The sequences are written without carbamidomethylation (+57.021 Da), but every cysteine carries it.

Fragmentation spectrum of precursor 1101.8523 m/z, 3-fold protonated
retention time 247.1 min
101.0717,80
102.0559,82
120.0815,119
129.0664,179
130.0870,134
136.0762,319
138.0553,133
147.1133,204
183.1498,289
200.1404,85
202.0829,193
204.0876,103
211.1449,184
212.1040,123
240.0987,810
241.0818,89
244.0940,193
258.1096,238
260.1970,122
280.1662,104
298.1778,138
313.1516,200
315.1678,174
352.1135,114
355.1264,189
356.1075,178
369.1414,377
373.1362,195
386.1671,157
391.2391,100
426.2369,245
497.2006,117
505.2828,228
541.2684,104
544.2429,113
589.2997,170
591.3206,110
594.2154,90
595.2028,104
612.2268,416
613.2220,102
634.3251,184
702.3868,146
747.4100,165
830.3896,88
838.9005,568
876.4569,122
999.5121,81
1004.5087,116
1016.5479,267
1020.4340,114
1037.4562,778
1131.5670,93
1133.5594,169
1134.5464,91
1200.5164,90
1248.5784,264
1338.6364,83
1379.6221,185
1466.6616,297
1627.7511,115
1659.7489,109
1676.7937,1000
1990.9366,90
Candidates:
1) [Gln->pyro-Glu]-QQEQDPTNLYISNLPLSMDEQELENMLK - 0.65
2) [Gln->pyro-Glu]-QQEQDPTNLYISNLPISMDEQELENMLK - 0.30
Assigned peaks, assuming the first: imm Q (101.0717) | imm E (102.0559) | y1-NH3 (130.0870) | imm Y (136.0762) | y1 (147.1133) | internal-LP-CO (183.1498) | internal-SN (202.0829) | internal-LP (211.1449) | a2 (212.1040) | b2 (240.0987) | internal-QD (244.0940) | internal-QE (258.1096) | y2 (260.1970) | internal-PLS-H2O (280.1662) | internal-PLS (298.1778) | internal-PTN (313.1516) | internal-ISN (315.1678) | b3-NH3 (352.1135) | internal-EQD-H2O (355.1264) | b3 (369.1414) | internal-EQD (373.1362) | internal-QEQ (386.1671) | y3 (391.2391) | internal-PTNL (426.2369) | b4 (497.2006) | y4 (505.2828) | internal-PLSMD (544.2429) | internal-PTNLY (589.2997) | b5-H2O (594.2154) | b5-NH3 (595.2028) | b5 (612.2268) | y5 (634.3251) | internal-PTNLYI (702.3868) | y6 (747.4100) | y14-NH3^2+ (830.3896) | y14^2+ (838.9005) | y7 (876.4569) | y8 (1004.5087) | b9-NH3 (1020.4340) | b9 (1037.4562) | y9 (1133.5594) | b10 (1200.5164) | y10 (1248.5784) | y11 (1379.6221) | y12 (1466.6616) | b14 (1627.7511) | y14-NH3 (1659.7489) | y14 (1676.7937) | y17 (1990.9366)

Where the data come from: The sample is from Homo sapiens. Conditions of this sample: material: cells; extract: HLA class I bound peptides (immunoprecipitation); fraction: SCX fraction 1. Fragmentation by HCD.